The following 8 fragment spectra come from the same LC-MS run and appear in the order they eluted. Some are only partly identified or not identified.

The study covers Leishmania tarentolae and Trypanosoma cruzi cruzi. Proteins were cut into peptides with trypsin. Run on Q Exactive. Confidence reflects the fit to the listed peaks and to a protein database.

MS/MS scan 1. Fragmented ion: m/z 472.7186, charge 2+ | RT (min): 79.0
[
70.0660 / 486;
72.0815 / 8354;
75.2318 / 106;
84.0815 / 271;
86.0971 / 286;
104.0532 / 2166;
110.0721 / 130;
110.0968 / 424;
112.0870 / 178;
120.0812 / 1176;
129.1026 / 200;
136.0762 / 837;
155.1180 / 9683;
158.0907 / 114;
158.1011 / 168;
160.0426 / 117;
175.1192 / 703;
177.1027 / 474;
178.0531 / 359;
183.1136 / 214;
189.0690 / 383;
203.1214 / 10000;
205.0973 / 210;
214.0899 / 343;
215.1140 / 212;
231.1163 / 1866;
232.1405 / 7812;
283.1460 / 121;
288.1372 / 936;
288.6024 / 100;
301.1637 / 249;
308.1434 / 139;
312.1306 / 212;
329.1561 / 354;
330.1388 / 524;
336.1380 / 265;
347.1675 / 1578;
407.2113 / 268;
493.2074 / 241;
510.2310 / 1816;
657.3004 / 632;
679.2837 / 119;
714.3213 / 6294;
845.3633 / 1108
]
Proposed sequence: VMGFYN(+0.98)GR - 99%
Modifications: deamidation on N6; Precursor error: +0.5 ppm; Intensity explained: 78%; Order not shown by the fragments: none
Fragment matches:
[
70.0660 / 486 (none);
72.0815 / 8354 (immonium V);
75.2318 / 106 (none);
84.0815 / 271 (none);
86.0971 / 286 (none);
104.0532 / 2166 (immonium M);
110.0721 / 130 (none);
110.0968 / 424 (none);
112.0870 / 178 (immonium R-17);
120.0812 / 1176 (immonium F);
129.1026 / 200 (none);
136.0762 / 837 (immonium Y);
155.1180 / 9683 (none);
158.0907 / 114 (y1-17);
158.1011 / 168 (none);
160.0426 / 117 (none);
175.1192 / 703 (y1);
177.1027 / 474 (int GF-28);
178.0531 / 359 (none);
183.1136 / 214 (none);
189.0690 / 383 (int MG);
203.1214 / 10000 (a2);
205.0973 / 210 (int GF);
214.0899 / 343 (none);
215.1140 / 212 (y2-17);
231.1163 / 1866 (b2);
232.1405 / 7812 (y2);
283.1460 / 121 (none);
288.1372 / 936 (b3);
288.6024 / 100 (none);
301.1637 / 249 (none);
308.1434 / 139 (none);
312.1306 / 212 (none);
329.1561 / 354 (y5^2);
330.1388 / 524 (y3-17);
336.1380 / 265 (int MGF);
347.1675 / 1578 (y3);
407.2113 / 268 (none);
493.2074 / 241 (y4-17);
510.2310 / 1816 (y4);
657.3004 / 632 (y5);
679.2837 / 119 (none);
714.3213 / 6294 (y6);
845.3633 / 1108 (y7)
]

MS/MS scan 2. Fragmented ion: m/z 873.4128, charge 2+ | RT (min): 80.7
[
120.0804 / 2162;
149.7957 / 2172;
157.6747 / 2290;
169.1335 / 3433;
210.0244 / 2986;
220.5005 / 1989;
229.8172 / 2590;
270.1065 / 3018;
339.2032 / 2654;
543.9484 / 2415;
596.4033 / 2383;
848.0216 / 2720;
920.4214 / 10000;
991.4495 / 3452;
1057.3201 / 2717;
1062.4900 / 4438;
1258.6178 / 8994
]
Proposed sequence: FDGPAPVAAPQN(+0.98)MNSTK - 45% / FDGPAPVAAPQNMN(+0.98)STK - 35% / FDGPAPVAAPQ(+0.98)NMNSTK - 5%
Positional isomers that this scan does not fully resolve.
Fragment matches under the best match:
[
120.0804 / 2162 (immonium F);
149.7957 / 2172 (none);
157.6747 / 2290 (none);
169.1335 / 3433 (none);
210.0244 / 2986 (none);
220.5005 / 1989 (none);
229.8172 / 2590 (none);
270.1065 / 3018 (int DGP);
339.2032 / 2654 (int APVA);
543.9484 / 2415 (none);
596.4033 / 2383 (none);
848.0216 / 2720 (none);
920.4214 / 10000 (y8);
991.4495 / 3452 (y9);
1057.3201 / 2717 (none);
1062.4900 / 4438 (y10);
1258.6178 / 8994 (y12)
]

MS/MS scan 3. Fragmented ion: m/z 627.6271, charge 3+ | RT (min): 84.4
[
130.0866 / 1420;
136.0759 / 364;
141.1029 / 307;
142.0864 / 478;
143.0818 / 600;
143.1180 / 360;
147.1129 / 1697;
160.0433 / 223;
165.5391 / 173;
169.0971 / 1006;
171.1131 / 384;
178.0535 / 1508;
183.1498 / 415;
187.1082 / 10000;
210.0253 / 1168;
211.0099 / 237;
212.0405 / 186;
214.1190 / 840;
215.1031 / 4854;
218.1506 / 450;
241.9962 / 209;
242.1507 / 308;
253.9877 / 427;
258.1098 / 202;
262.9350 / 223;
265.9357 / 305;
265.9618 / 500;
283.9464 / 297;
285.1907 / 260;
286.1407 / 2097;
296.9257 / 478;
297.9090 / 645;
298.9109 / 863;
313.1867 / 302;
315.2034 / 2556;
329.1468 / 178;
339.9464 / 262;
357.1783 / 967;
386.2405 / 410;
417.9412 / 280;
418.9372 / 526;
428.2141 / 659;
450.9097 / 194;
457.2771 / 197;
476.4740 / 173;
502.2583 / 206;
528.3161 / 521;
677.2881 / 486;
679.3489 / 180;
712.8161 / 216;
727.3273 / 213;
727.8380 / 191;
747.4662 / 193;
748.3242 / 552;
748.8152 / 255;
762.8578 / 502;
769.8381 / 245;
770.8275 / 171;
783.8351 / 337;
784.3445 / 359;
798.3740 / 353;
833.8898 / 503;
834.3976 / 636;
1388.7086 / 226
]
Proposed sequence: DVAAAVASGTAGSAADAAAPAK, carrying a calcium ion in place of two protons (+37.947 Da) at an undetermined site - 40%
Fragment matches:
[
130.0866 / 1420 (y1-17);
136.0759 / 364 (none);
141.1029 / 307 (int AP-28);
142.0864 / 478 (none);
143.0818 / 600 (int AA);
143.1180 / 360 (int VA-28);
147.1129 / 1697 (y1);
160.0433 / 223 (none);
165.5391 / 173 (none);
169.0971 / 1006 (int AP);
171.1131 / 384 (int VA);
178.0535 / 1508 (none);
183.1498 / 415 (none);
187.1082 / 10000 (a2);
210.0253 / 1168 (none);
211.0099 / 237 (none);
212.0405 / 186 (none);
214.1190 / 840 (int AAA);
215.1031 / 4854 (b2);
218.1506 / 450 (y2);
241.9962 / 209 (none);
242.1507 / 308 (int VAA);
253.9877 / 427 (none);
258.1098 / 202 (none);
262.9350 / 223 (none);
265.9357 / 305 (none);
265.9618 / 500 (none);
283.9464 / 297 (none);
285.1907 / 260 (none);
286.1407 / 2097 (b3);
296.9257 / 478 (none);
297.9090 / 645 (none);
298.9109 / 863 (none);
313.1867 / 302 (int VAAA);
315.2034 / 2556 (y3);
329.1468 / 178 (none);
339.9464 / 262 (none);
357.1783 / 967 (b4);
386.2405 / 410 (y4);
417.9412 / 280 (none);
418.9372 / 526 (none);
428.2141 / 659 (b5);
450.9097 / 194 (none);
457.2771 / 197 (y5);
476.4740 / 173 (none);
502.2583 / 206 (none);
528.3161 / 521 (y6);
677.2881 / 486 (none);
679.3489 / 180 (none);
712.8161 / 216 (none);
727.3273 / 213 (y17^2);
727.8380 / 191 (none);
747.4662 / 193 (none);
748.3242 / 552 (none);
748.8152 / 255 (none);
762.8578 / 502 (y18^2);
769.8381 / 245 (none);
770.8275 / 171 (none);
783.8351 / 337 (none);
784.3445 / 359 (none);
798.3740 / 353 (y19^2);
833.8898 / 503 (y20^2);
834.3976 / 636 (y20^2 M+1);
1388.7086 / 226 (none)
]

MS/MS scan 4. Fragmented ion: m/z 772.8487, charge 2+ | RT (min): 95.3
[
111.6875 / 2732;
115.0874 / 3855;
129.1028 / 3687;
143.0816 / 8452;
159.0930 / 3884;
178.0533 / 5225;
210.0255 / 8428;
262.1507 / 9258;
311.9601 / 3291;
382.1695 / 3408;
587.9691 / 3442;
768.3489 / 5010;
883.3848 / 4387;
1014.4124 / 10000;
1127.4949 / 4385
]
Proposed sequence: AASSTIMDEYVN(+0.98)SR - 90%
Modifications: deamidation on N12; Precursor error: +0.3 ppm; Intensity explained: 57%; Order not shown by the fragments: S3-T5, E9-N12, S13-R14
Fragment matches:
[
111.6875 / 2732 (none);
115.0874 / 3855 (a2);
129.1028 / 3687 (none);
143.0816 / 8452 (b2);
159.0930 / 3884 (none);
178.0533 / 5225 (none);
210.0255 / 8428 (none);
262.1507 / 9258 (y2);
311.9601 / 3291 (none);
382.1695 / 3408 (none);
587.9691 / 3442 (none);
768.3489 / 5010 (y6);
883.3848 / 4387 (y7);
1014.4124 / 10000 (y8);
1127.4949 / 4385 (y9)
]

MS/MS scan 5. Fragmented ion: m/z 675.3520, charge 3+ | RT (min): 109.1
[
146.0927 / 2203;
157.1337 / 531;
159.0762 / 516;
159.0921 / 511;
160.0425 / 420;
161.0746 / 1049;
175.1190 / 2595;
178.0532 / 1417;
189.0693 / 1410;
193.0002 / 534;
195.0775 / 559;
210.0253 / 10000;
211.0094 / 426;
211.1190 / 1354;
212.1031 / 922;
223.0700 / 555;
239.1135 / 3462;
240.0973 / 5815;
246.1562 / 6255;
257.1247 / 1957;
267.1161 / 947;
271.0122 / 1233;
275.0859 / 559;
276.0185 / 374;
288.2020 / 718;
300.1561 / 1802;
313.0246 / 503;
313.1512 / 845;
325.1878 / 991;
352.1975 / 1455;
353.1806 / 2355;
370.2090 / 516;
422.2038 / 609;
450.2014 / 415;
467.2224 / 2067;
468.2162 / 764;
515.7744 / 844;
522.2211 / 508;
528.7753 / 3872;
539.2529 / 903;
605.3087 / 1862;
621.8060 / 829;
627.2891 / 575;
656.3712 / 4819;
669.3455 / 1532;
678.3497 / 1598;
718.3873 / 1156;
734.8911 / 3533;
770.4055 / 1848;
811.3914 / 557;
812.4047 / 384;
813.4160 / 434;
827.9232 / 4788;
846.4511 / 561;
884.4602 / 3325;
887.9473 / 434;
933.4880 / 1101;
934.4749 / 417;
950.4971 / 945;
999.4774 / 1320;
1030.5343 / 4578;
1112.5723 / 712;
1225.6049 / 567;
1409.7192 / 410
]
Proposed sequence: QQLN(+0.98)ALLADERDPLAEAR - 99%
Modifications: deamidation on N4; Precursor error: +0.4 ppm; Intensity explained: 52%; Order not shown by the fragments: A8-D9, E10-D12, P13-E16
Fragment matches:
[
146.0927 / 2203 (none);
157.1337 / 531 (none);
159.0762 / 516 (none);
159.0921 / 511 (none);
160.0425 / 420 (none);
161.0746 / 1049 (none);
175.1190 / 2595 (y1);
178.0532 / 1417 (none);
189.0693 / 1410 (none);
193.0002 / 534 (none);
195.0775 / 559 (none);
210.0253 / 10000 (none);
211.0094 / 426 (none);
211.1190 / 1354 (none);
212.1031 / 922 (none);
223.0700 / 555 (none);
239.1135 / 3462 (b2-18);
240.0973 / 5815 (b2-17);
246.1562 / 6255 (y2);
257.1247 / 1957 (b2);
267.1161 / 947 (none);
271.0122 / 1233 (none);
275.0859 / 559 (none);
276.0185 / 374 (none);
288.2020 / 718 (none);
300.1561 / 1802 (int LN(+0.98)A);
313.0246 / 503 (none);
313.1512 / 845 (none);
325.1878 / 991 (none);
352.1975 / 1455 (b3-18);
353.1806 / 2355 (b3-17);
370.2090 / 516 (b3);
422.2038 / 609 (none);
450.2014 / 415 (none);
467.2224 / 2067 (b4-18);
468.2162 / 764 (none);
515.7744 / 844 (none);
522.2211 / 508 (none);
528.7753 / 3872 (y9^2);
539.2529 / 903 (none);
605.3087 / 1862 (none);
621.8060 / 829 (y11^2);
627.2891 / 575 (none);
656.3712 / 4819 (y6);
669.3455 / 1532 (none);
678.3497 / 1598 (y12^2);
718.3873 / 1156 (none);
734.8911 / 3533 (y13^2);
770.4055 / 1848 (y14^2);
811.3914 / 557 (none);
812.4047 / 384 (none);
813.4160 / 434 (none);
827.9232 / 4788 (y15^2);
846.4511 / 561 (none);
884.4602 / 3325 (y16^2);
887.9473 / 434 (none);
933.4880 / 1101 (none);
934.4749 / 417 (none);
950.4971 / 945 (b9-18);
999.4774 / 1320 (none);
1030.5343 / 4578 (none);
1112.5723 / 712 (none);
1225.6049 / 567 (none);
1409.7192 / 410 (none)
]

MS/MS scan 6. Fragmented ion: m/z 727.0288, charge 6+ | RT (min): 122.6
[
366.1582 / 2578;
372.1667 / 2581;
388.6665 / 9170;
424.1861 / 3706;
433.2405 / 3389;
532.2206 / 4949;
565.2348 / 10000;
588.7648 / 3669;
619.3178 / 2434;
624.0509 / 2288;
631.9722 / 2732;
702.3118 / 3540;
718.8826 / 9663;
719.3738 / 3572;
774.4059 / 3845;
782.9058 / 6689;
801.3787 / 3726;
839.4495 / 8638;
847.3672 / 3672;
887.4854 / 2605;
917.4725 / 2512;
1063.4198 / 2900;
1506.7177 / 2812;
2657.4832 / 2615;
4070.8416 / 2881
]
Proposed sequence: C(+57.02)HRQ(-17.03)PNASELLFSHPPPKDEQEVLQSLYRPGSATATQGK - 25% / C(+57.02)HRQPN(-17.03)ASELLFSHPPPKDEQEVLQSLYRPGSATATQGK - 15%
Positional isomers that this scan does not fully resolve.
Fragment matches under the best match:
[
366.1582 / 2578 (none);
372.1667 / 2581 (int FSH);
388.6665 / 9170 (b6^2);
424.1861 / 3706 (b7^2);
433.2405 / 3389 (y4);
532.2206 / 4949 (b9^2);
565.2348 / 10000 (b4);
588.7648 / 3669 (b10^2);
619.3178 / 2434 (none);
624.0509 / 2288 (none);
631.9722 / 2732 (none);
702.3118 / 3540 (none);
718.8826 / 9663 (y14^2);
719.3738 / 3572 (none);
774.4059 / 3845 (y15-17^2);
782.9058 / 6689 (y15^2);
801.3787 / 3726 (none);
839.4495 / 8638 (y16^2);
847.3672 / 3672 (b7);
887.4854 / 2605 (none);
917.4725 / 2512 (y10);
1063.4198 / 2900 (b9);
1506.7177 / 2812 (none);
2657.4832 / 2615 (none);
4070.8416 / 2881 (none)
]

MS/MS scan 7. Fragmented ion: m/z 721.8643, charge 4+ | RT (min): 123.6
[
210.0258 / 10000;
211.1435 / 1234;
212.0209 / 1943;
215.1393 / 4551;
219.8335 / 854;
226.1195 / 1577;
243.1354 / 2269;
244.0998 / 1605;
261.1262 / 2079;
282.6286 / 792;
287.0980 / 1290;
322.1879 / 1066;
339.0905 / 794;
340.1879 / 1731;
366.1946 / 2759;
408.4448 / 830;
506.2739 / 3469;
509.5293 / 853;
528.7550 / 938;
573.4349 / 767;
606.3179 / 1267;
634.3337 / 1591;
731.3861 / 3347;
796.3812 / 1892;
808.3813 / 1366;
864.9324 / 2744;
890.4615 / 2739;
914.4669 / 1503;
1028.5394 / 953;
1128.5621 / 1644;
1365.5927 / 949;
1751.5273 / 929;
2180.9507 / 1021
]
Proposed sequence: IM(+15.99)PLEVGDNAVLSNSQATHGNLFHFR selected as M+1 - 90%
Modifications: oxidation on M2; Intensity explained: 28%; Order not shown by the fragments: I1-M2, P3-A10, S13-A17, T18-H19, G20-L22, F23-H24, F25-R26
Fragment matches:
[
210.0258 / 10000 (none);
211.1435 / 1234 (none);
212.0209 / 1943 (none);
215.1393 / 4551 (none);
219.8335 / 854 (none);
226.1195 / 1577 (none);
243.1354 / 2269 (none);
244.0998 / 1605 (none);
261.1262 / 2079 (b2);
282.6286 / 792 (none);
287.0980 / 1290 (int GDN);
322.1879 / 1066 (y2);
339.0905 / 794 (none);
340.1879 / 1731 (int PLE);
366.1946 / 2759 (none);
408.4448 / 830 (none);
506.2739 / 3469 (none);
509.5293 / 853 (none);
528.7550 / 938 (none);
573.4349 / 767 (none);
606.3179 / 1267 (y4);
634.3337 / 1591 (none);
731.3861 / 3347 (none);
796.3812 / 1892 (none);
808.3813 / 1366 (y14^2);
864.9324 / 2744 (y15^2);
890.4615 / 2739 (y7);
914.4669 / 1503 (y16^2);
1028.5394 / 953 (none);
1128.5621 / 1644 (y9);
1365.5927 / 949 (none);
1751.5273 / 929 (none);
2180.9507 / 1021 (none)
]

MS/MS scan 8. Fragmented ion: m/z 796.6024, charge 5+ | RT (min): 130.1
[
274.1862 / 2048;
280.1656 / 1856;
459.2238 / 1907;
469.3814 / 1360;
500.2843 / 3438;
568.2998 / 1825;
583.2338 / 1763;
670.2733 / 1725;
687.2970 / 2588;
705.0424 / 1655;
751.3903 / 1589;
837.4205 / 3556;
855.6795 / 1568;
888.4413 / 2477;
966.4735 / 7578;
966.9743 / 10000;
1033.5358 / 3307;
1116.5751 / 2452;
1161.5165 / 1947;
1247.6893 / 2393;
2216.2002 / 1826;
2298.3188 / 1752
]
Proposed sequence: LLQSHNGSPVTLLSGDAENIPFVDLQASADHNHPEVR selected as M+1 - 90%
Modifications: none; Intensity explained: 70%; Order not shown by the fragments: L1-S8, P9-V10, T11-L12, L13-I20, P21-A27, S28-D30, N32-H33, P34-E35, V36-R37
Fragment matches:
[
274.1862 / 2048 (y2);
280.1656 / 1856 (none);
459.2238 / 1907 (b9-17^2);
469.3814 / 1360 (none);
500.2843 / 3438 (y4);
568.2998 / 1825 (none);
583.2338 / 1763 (none);
670.2733 / 1725 (none);
687.2970 / 2588 (none);
705.0424 / 1655 (none);
751.3903 / 1589 (y6);
837.4205 / 3556 (b8);
855.6795 / 1568 (none);
888.4413 / 2477 (y7);
966.4735 / 7578 (y17^2);
966.9743 / 10000 (y17^2 M+1);
1033.5358 / 3307 (b10);
1116.5751 / 2452 (b11-18);
1161.5165 / 1947 (y10);
1247.6893 / 2393 (b12);
2216.2002 / 1826 (none);
2298.3188 / 1752 (none)
]